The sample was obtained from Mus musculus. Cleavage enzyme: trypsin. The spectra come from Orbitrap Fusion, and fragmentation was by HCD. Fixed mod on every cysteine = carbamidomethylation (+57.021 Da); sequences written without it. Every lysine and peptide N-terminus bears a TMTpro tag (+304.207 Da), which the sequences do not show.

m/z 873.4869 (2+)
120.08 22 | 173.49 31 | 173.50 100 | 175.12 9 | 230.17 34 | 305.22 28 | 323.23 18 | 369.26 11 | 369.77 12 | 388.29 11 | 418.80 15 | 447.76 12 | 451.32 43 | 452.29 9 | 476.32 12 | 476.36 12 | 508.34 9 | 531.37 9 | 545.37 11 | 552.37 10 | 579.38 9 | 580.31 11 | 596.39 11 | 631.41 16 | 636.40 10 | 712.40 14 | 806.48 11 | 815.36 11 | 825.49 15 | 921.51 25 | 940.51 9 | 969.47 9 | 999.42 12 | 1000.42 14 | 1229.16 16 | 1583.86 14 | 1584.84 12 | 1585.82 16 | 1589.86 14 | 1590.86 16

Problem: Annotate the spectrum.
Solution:
305.22  whole tag
451.32  y1
552.37  y2
580.31  b3
712.40  y3
806.48  b5
825.49  y4
921.51  b6
940.51  y5

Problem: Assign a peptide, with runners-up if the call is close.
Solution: GSMILDICTK
Assignment confidence: probable

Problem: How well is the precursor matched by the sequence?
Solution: Computed m/z 873.4929, giving -6.9 ppm error.

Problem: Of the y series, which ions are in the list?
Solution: y1, y2, y3, y4 and y5.

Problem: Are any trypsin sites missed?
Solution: Missed sites: 0.